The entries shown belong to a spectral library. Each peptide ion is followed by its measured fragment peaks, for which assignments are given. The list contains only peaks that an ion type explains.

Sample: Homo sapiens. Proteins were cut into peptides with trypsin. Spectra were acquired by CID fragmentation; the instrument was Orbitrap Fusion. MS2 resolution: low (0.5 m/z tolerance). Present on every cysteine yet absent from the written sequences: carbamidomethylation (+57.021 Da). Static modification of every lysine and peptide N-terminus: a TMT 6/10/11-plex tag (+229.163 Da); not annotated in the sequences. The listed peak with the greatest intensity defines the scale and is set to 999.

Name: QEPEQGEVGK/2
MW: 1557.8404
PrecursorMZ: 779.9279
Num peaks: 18
358.4 344 b(1) or y(1)-H2O
376.3 172 y(1)
433.3 346 y(2)
459.2 335 a(2)
487.2 741 b(2)
488.3 86 b(2)+i
532.3 333 y(3)
713.3 230 b(4)
718.6 429 y(5)
770.8 569 prec-H2O²⁺
828.4 123 y(6)-H2O
846.3 245 y(6)
847.4 90 y(6)+i
1027.5 389 b(7)
1072.6 999 y(8)
1126.7 141 b(8)
1183.7 288 b(9)
1201.7 492 y(9)
Match probability: 0.99

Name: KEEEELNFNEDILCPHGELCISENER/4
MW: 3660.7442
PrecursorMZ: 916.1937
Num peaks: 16
487.7 294 b(4)²⁺
552.4 508 b(5)²⁺
609.0 640 b(6)²⁺
634.3 279 y(5)
721.3 368 y(12)²⁺
739.3 340 b(8)²⁺
796.8 691 b(9)²⁺
819.7 284 b(16)³⁺
861.1 466 b(10)²⁺
974.8 734 b(4) or b(12)²⁺
1020.5 407 y(8)
1031.4 332 b(13)²⁺
1103.6 337 b(5)
1206.6 999 y(10)
1207.5 491 y(10)+i
1440.7 731 y(12)
Match probability: 0.99

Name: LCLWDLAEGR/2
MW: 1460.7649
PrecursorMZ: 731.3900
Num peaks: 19
232.1 97 y(2)
315.2 44 a(1)
343.2 83 b(1) or y(3)-H2O
503.2 81 b(2)
545.3 714 y(5)
546.3 53 y(5)+i
588.3 47 a(3)
660.4 71 y(6)
722.5 135 prec-H2O²⁺
802.5 69 b(4)
846.4 101 y(7)
917.6 999 b(5)
959.6 69 y(8)
1030.5 82 b(6)
1101.6 106 b(7)
1102.6 52 b(7)+i
1119.7 178 y(9)
1230.7 272 b(8)
1287.7 54 b(9)
Match probability: 0.99